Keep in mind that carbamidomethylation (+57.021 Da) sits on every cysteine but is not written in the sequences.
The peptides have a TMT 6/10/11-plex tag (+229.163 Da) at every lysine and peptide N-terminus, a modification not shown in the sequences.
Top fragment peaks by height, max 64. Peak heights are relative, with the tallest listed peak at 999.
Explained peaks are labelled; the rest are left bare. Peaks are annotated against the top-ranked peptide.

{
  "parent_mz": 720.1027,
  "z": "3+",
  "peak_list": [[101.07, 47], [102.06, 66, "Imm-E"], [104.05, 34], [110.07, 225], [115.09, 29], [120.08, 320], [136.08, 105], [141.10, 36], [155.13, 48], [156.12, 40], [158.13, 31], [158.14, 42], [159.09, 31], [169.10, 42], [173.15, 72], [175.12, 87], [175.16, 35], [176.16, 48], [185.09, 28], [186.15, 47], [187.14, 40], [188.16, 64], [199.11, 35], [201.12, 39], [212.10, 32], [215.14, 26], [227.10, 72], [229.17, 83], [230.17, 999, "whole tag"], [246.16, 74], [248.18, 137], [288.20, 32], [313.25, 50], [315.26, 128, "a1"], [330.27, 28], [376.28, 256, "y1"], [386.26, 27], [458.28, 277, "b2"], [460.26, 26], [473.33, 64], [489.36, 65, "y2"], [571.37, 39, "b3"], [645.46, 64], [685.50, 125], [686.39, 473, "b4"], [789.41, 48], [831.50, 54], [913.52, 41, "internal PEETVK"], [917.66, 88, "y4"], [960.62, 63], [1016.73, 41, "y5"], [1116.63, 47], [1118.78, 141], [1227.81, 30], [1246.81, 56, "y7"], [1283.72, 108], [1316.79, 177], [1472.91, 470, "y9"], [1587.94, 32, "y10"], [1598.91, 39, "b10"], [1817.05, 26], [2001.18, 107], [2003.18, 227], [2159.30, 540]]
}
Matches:
- IDIDPEETVKALK [99%]
PTMs: only the fixed ones; Monoisotopic mass: 2157.2865 Da; Mass error: -0.1 ppm; Bonds covered: 9 of 12; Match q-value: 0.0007; Protein: UV excision repair protein RAD23 homolog B (RAD23B, P54727); Species: Homo sapiens; Neutral mass: 2157.286 Da

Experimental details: Species sampled: Homo sapiens. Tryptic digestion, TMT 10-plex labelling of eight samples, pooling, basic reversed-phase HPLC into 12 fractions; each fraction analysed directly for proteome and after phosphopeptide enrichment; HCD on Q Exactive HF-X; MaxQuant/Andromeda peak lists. Recorded for this sample: strain: iPSC line with NKX2-1 GFP and SFTPC tdTomato reporters; material: iPSC-derived alveolar epithelial type 2 cells; genotype: doxycycline-inducible KRAS G12D in AAVS1; extract: whole proteome; tmt mix: doxycycline vs vehicle. Enzymatic digestion was performed using trypsin. MS instrument: Q Exactive HF-X. Fragments with a clear isotope pattern were recalculated as singly charged ions.